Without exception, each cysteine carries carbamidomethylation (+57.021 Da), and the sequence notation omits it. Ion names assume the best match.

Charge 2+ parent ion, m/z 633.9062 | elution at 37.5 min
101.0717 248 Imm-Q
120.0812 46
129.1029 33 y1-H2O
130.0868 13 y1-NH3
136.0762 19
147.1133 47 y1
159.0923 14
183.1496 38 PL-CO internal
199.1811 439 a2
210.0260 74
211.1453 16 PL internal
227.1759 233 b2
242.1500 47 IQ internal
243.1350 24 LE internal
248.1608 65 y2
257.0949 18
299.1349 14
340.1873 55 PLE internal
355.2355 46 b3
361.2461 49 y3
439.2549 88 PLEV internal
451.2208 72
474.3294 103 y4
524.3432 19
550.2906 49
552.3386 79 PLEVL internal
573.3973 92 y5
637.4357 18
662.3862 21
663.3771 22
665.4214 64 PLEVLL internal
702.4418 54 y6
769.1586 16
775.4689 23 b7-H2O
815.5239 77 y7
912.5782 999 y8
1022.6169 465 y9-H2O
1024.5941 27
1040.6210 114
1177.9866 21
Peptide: IIQPLEVLLTK, confident
Modified residues: none | Chemical formula: C60H107N13O16 | Precursor error: +1.6 ppm | Explained intensity: 86% | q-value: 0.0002 | Organism: Acanthamoeba castellanii | Measured neutral mass: 1265.798 Da

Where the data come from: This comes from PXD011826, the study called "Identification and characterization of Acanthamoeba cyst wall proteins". Sample species: Acanthamoeba castellanii str. Neff. Sample details: strain: Neff; material: purified mature cyst walls. Cleaved with trypsin.